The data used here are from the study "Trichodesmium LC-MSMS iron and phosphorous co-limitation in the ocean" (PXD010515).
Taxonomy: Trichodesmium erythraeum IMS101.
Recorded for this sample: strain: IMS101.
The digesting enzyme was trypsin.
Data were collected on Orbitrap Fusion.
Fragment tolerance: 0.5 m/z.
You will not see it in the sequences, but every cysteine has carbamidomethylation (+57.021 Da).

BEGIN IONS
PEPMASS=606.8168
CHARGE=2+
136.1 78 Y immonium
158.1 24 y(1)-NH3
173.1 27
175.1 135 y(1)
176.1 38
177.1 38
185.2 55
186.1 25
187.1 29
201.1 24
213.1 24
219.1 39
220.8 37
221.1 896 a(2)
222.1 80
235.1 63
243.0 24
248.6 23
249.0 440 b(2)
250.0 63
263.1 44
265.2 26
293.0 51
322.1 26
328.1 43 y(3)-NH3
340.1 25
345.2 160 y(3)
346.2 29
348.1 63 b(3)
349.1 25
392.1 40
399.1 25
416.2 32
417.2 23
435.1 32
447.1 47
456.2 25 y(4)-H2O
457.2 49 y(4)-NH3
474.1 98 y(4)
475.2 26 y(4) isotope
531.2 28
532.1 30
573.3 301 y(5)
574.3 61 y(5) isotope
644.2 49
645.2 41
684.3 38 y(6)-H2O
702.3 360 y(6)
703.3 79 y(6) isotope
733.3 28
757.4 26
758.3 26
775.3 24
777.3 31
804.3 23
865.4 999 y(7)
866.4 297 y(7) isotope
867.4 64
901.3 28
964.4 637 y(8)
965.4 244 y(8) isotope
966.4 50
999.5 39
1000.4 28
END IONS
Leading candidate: TFVYEVEGLR
Probability correct: 99%
Monoisotopic mass: 1211.6186 Da
Explained intensity: 77%
Bond coverage: 7 of 9
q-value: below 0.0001
Protein match: Ferredoxin--NADP reductase (Tery_3658, Q10YF4)
Organism: Trichodesmium erythraeum
Measured neutral mass: 1211.619 Da